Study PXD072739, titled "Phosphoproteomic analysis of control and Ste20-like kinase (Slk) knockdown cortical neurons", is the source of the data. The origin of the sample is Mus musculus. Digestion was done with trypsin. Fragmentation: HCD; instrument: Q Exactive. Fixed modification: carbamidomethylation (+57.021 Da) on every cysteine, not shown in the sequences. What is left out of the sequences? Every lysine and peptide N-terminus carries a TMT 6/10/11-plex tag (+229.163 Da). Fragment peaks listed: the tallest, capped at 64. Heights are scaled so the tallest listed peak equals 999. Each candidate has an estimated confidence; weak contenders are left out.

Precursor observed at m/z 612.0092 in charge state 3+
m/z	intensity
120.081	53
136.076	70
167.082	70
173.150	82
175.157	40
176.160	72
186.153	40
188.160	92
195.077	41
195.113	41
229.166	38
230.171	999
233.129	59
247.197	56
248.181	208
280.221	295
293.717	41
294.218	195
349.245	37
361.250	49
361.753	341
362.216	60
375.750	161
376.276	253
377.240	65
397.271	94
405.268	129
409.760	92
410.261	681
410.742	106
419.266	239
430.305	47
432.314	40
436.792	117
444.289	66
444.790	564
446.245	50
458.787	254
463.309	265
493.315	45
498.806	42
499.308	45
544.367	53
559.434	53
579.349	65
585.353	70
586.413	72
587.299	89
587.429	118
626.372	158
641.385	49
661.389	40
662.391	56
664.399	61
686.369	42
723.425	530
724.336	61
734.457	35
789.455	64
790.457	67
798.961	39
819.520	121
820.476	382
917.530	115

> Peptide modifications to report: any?
Yes, as follows: phosphorylation on S3.

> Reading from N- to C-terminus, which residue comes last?
Lysine (K).

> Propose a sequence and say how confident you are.
KYS[Phospho]PPPYSK
Assignment confidence: 99%

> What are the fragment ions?
136.076 [Imm-Y], 195.113 [internal-PP], 230.171 [whole tag], 294.218 [b1^2], 362.216 [y4^2], 375.750 [b2^2], 376.276 [y1], 410.261 [b3-H3PO4^2], 410.742 [y5^2], 458.787 [b4-H3PO4^2], 463.309 [y2], 559.434 [a1], 579.349 [precursor-H3PO4^3], 587.429 [b1], 626.372 [y3], 723.425 [y4], 819.520 [b3-H3PO4], 820.476 [y5], 917.530 [y6]

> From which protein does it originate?
Isoform 4 of Neuronal tyrosine-phosphorylated phosphoinositide-3-kinase adapter 2 (Nyap2, Q8BM65-4), residues 730 to 738; the same sequence is also encoded elsewhere (other genes: 1).